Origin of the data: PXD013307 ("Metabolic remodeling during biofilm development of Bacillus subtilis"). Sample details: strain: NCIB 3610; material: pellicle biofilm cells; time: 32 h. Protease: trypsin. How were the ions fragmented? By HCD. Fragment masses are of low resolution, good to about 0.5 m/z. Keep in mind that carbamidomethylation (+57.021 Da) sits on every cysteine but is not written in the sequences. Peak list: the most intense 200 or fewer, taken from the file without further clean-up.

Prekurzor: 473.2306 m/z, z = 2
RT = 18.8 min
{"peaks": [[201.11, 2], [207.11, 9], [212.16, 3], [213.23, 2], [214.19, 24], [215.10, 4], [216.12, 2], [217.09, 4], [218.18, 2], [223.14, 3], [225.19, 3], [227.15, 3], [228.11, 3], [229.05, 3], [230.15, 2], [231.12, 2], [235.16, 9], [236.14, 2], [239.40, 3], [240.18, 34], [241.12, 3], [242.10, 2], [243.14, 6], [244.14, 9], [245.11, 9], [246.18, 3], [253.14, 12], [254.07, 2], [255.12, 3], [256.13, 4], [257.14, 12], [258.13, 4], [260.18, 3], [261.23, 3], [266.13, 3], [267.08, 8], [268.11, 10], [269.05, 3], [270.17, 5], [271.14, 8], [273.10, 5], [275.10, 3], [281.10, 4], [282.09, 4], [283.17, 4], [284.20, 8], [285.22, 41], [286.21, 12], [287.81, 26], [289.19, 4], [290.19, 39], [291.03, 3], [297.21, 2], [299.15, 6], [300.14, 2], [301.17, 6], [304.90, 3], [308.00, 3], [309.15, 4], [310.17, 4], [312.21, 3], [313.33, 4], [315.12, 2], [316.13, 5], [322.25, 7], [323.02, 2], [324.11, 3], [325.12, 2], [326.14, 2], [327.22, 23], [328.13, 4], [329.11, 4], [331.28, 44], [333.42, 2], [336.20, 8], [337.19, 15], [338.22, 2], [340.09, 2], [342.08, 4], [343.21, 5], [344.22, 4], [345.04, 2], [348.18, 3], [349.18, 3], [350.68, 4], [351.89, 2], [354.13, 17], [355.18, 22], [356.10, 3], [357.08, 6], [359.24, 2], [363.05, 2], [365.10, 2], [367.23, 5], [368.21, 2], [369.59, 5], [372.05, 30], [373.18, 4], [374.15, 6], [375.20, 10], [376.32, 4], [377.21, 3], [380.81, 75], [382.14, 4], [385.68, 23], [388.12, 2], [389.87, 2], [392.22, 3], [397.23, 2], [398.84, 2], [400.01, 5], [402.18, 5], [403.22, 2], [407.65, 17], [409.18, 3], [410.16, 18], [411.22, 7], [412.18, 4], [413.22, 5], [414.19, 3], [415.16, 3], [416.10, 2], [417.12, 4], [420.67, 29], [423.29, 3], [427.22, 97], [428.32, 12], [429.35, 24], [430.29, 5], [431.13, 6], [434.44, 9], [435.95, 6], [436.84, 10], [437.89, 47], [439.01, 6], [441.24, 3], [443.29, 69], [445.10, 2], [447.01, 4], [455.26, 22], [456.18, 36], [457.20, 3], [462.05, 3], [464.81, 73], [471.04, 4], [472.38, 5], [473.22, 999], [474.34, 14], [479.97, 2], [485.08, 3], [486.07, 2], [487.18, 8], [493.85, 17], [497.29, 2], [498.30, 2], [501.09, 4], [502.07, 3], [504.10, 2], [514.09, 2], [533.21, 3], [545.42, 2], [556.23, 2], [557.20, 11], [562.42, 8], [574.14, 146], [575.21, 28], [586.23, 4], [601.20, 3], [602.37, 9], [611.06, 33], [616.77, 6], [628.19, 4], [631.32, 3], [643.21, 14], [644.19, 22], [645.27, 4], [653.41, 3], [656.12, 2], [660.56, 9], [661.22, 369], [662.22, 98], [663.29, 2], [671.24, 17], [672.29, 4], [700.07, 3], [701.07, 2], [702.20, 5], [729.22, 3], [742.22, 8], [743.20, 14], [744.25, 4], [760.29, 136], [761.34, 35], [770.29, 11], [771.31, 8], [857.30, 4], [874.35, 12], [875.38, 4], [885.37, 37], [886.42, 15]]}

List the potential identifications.
ANVSFHDR (confidence 0.99)

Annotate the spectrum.
257.14 (a(3)); 267.08 (b(3)-H2O); 268.11 (b(3)-NH3); 285.22 (b(3)); 290.19 (y(2)); 331.28 (y(5)(2+)); 354.13 (b(4)-H2O); 355.18 (b(4)-NH3); 356.10 (b(4)-NH3 13C); 372.05 (b(4)); 373.18 (b(4) 13C); 380.81 (y(6)(2+)); 410.16 (y(3)-NH3); 411.22 (y(3)-NH3 13C); 427.22 (y(3)); 428.32 (y(3) 13C); 437.89 (y(7)(2+)); 557.20 (y(4)-NH3); 574.14 (y(4)); 575.21 (y(4) 13C); 643.21 (y(5)-H2O); 644.19 (y(5)-NH3); 645.27 (y(5)-NH3 13C); 661.22 (y(5)); 662.22 (y(5) 13C); 742.22 (y(6)-H2O); 760.29 (y(6)); 761.34 (y(6) 13C); 874.35 (y(7)); 875.38 (y(7) 13C)

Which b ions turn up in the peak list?
b3 and b4.

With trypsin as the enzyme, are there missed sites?
No site was missed.

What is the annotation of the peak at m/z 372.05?
The peak at m/z 372.05 belongs to b(4), i.e. the first 4 residues (ANVS), charge 1+.